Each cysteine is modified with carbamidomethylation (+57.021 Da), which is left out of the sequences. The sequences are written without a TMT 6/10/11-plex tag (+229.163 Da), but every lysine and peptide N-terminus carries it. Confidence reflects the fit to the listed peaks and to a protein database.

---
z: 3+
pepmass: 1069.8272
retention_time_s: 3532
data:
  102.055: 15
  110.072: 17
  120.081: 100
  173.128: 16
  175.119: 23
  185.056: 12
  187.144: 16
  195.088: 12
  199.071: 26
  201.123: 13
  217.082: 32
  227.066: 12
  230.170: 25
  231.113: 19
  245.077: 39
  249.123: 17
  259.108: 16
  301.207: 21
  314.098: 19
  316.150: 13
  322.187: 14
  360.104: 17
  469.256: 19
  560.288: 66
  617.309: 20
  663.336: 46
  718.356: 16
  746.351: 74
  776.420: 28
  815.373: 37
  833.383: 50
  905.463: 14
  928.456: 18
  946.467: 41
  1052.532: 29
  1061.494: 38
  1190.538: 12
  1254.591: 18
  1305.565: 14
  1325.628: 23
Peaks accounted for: [(175.12, "y1"), (322.19, "y2"), (469.26, "y3"), (663.34, "y5"), (776.42, "y6"), (905.46, "y7"), (1052.53, "y8"), (1254.59, "y10"), (1325.63, "y11"), (301.21, "b1"), (560.29, "b4"), (617.31, "b5"), (746.35, "b6"), (833.38, "b7"), (946.47, "b8"), (1061.49, "b9"), (1190.54, "b10"), (1305.57, "b11"), (815.37, "b7-H2O"), (928.46, "b8-H2O"), (718.36, "a6"), (173.13, "SL-CO internal"), (195.09, "GH internal"), (199.07, "ES-H2O internal"), (201.12, "SL internal"), (217.08, "ES internal"), (227.07, "DE-H2O internal"), (231.11, "FT-H2O internal"), (245.08, "DE internal"), (249.12, "FT internal"), (316.15, "SLD internal"), (360.10, "DED internal"), (102.06, "imm. E"), (110.07, "imm. H"), (120.08, "imm. F"), (230.17, "tag ion")]
Match: ASGDGESLDEDSEFTLASDFEIGHFFR, almost certain, 99%
Mods: only the fixed ones
Elemental formula: C138[13C]4H204N33[15N]O51
Calculated mass: 3206.4519 Da
Precursor error: +2.4 ppm
Explained intensity: 94%
Bonds covered: 18 of 26
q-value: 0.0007
Protein: Nucleosome assembly protein 1-like 4 (Nap1l4, Q78ZA7)
Position in protein: 298-324
Taxon: Mus musculus

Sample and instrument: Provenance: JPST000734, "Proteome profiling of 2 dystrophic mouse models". Source species: Mus musculus. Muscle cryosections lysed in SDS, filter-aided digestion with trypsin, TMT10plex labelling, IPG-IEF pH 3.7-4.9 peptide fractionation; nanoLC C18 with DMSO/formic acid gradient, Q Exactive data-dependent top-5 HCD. Experimental condition: strain: C57BL/6 background; material: tibialis anterior muscle; health: mixed: healthy and Duchenne muscular dystrophy models; multiplexed genotypes: wild type, mdx, mdx52 (3 mice each); fraction: IEF fraction 07. Proteolysis was carried out with trypsin. MS instrument: Q Exactive | fragmentation: HCD.